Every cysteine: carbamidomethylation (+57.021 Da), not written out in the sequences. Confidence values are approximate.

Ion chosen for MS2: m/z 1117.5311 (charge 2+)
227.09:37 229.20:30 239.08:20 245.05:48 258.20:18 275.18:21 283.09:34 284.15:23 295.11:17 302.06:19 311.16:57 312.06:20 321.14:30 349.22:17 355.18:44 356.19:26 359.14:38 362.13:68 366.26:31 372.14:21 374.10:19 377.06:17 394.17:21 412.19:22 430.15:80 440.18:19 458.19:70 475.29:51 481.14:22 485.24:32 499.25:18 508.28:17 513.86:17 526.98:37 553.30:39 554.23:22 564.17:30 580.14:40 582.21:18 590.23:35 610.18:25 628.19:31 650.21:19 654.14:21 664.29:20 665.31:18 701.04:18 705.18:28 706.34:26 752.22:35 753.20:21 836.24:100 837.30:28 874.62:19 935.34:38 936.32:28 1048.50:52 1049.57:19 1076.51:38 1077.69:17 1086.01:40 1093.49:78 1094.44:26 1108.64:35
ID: M[+15.9949]PGGVSTPEQWLVMDDLSQK
Estimated confidence: very high
Modified residues: oxidation on M1; Elemental formula: C96H152N24O33S2; Monoisotopic mass: 2233.0395 Da; Precursor mass error: +3.6 ppm; Matched intensity: 42%; From protein: Sulfite reductase [NADPH] hemoprotein beta-component (cysI, O32213); Position in protein: 84-103; Taxon: Bacillus subtilis; Residues the ladder does not order: M1-P2, S6-W11, Q19-K20
Peaks accounted for: 227.09 = b2-18; 245.05 = b2; 275.18 = y2; 302.06 = b3; 359.14 = b4; 362.13 = y3; 430.15 = a5; 440.18 = b5-18; 458.19 = b5; 475.29 = y4; 590.23 = y5; 628.19 = b7-18; 705.18 = y6; 836.24 = y7; 837.30 = y7 isotope; 935.34 = y8; 936.32 = y8 isotope; 1048.50 = y9; 1049.57 = y9 isotope; 1108.64 = prec-18^2

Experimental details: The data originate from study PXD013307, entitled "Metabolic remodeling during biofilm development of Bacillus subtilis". Origin (species): Bacillus subtilis subsp. subtilis NCIB 3610 = ATCC 6051 = DSM 10. Recorded for this sample: strain: NCIB 3610; material: pellicle biofilm cells; time: 32 h. Enzymatic digestion was performed using trypsin. Acquired with HCD fragmentation. The fragment scans are low resolution (about ±0.5 m/z).